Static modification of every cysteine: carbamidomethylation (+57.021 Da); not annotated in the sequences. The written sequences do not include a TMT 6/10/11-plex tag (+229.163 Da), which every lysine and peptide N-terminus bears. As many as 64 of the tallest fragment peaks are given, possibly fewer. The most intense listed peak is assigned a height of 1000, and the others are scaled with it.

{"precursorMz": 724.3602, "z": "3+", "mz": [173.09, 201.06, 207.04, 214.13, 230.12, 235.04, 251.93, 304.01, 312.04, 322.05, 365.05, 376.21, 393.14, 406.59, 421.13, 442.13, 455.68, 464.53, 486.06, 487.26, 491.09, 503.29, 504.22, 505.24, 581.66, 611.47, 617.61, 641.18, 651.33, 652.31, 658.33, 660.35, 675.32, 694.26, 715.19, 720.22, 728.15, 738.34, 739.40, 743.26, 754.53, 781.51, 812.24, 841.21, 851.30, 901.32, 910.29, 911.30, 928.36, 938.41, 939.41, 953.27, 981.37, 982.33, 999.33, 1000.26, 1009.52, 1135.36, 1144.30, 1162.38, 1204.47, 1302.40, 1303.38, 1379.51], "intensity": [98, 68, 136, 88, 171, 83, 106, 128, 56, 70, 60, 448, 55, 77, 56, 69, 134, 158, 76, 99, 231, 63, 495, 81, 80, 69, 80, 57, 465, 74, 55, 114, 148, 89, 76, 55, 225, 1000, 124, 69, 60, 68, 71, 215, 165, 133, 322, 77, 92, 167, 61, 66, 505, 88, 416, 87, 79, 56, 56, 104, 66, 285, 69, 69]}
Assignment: SS(+79.97)EDLSAYASISFQK (60%); or S(+79.97)SEDLSAYASISFQK (40%)
The fragments leave the site open.
Source protein: Insulin receptor substrate 1 (IRS1, P35568)
Annotated peaks for the leading candidate: 376.21 (y1+) | 487.26 (y2-NH3+) | 491.09 (b7-H2O++) | 504.22 (y2+) | 581.66 (b8++) | 617.61 (b9++) | 651.33 (y3+) | 652.31 (y3+ M+1) | 728.15 (b4+) | 738.34 (y4+) | 739.40 (y4+ M+1) | 743.26 (b5-H3PO4+) | 841.21 (b5+) | 851.30 (y5+) | 901.32 (b7-H3PO4+) | 910.29 (b6-H2O+) | 911.30 (b6-H2O+ M+1) | 928.36 (b6+ or y14++) | 938.41 (y6+) | 939.41 (y6+ M+1) | 981.37 (b7-H2O+) | 982.33 (b7-H2O+ M+1) | 999.33 (b7+) | 1000.26 (b7+ M+1) | 1009.52 (y7+) | 1135.36 (b9-H3PO4+) | 1144.30 (b8-H2O+) | 1162.38 (b8+) | 1302.40 (b10-H2O+) | 1303.38 (b10-H2O+ M+1)

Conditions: Source organism: Homo sapiens. Sample details: material: liver biopsy; clinical group: chronic hepatitis C virus infection; treatment: before and after direct-acting antiviral therapy mixed in TMT plex. Acquisition was done on Orbitrap Fusion. Fragment tolerance: 0.5 m/z.